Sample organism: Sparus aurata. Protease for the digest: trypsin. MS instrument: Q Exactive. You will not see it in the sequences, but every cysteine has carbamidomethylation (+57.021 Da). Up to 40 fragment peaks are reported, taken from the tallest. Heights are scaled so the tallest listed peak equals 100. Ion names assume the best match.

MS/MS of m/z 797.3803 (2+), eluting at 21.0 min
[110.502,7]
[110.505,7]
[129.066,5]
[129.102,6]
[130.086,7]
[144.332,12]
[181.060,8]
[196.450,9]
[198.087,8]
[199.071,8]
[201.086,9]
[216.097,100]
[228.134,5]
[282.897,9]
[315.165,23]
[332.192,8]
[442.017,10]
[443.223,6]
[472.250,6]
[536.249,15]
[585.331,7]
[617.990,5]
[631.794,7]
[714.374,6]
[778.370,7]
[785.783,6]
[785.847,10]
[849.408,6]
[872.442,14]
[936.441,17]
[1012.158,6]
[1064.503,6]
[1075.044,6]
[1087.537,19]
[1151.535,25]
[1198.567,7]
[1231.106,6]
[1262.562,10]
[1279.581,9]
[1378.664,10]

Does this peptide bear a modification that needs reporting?
Yes, record oxidation on M13.

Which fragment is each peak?
* 536.249 = y4+
* 778.370 = y6+ +EI
* 849.408 = y7+ +A
* 936.441 = y8+ +S
* 1064.503 = y9+ +Q
* 1151.535 = y10+ +S
* 1279.581 = y11+ +Q
* 1378.664 = y12+ +V
* 216.097 = b2+ +SQ
* 315.165 = b3+ +V
* 443.223 = b4+ +Q
* 129.102 = y1-H2O+
* 130.086 = y1-NH3+
* 472.250 = y4-CH4SO+
* 585.331 = y5-CH4SO+
* 714.374 = y6-CH4SO+
* 872.442 = y8-CH4SO+
* 1087.537 = y10-CH4SO+
* 1262.562 = y11-NH3+
* 631.794 = y11-NH3++
* 198.087 = b2-H2O+
* 199.071 = b2-NH3+
* 201.086 = int AE
* 228.134 = int QV

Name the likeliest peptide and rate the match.
SQVQSQSAEINQM(+15.99)K
Match confidence: confident, 99%

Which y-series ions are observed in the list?
y4, y6, y7, y8, y9, y10, y11 and y12.

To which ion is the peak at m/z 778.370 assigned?
m/z 778.370 is identified as y6+, representing the last 6 residues (EINQMK), charge 1+.

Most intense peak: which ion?
That peak, m/z 216.097, is b2+: the first 2 residues (SQ), charge 1+.